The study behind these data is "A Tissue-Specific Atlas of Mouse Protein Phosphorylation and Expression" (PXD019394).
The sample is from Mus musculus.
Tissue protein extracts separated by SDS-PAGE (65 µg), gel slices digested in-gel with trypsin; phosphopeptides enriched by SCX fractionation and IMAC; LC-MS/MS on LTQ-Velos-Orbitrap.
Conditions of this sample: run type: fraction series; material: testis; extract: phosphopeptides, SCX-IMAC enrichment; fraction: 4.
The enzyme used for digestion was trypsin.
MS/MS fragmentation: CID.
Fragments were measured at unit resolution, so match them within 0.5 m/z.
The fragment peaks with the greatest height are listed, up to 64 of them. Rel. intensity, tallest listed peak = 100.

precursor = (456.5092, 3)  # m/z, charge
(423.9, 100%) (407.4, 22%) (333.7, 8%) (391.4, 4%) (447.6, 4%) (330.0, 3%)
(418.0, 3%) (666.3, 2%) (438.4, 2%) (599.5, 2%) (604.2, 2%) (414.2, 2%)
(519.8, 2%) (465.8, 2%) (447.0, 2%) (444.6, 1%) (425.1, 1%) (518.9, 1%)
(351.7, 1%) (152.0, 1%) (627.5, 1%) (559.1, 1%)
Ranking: not identified
Observed mass: 1366.506 Da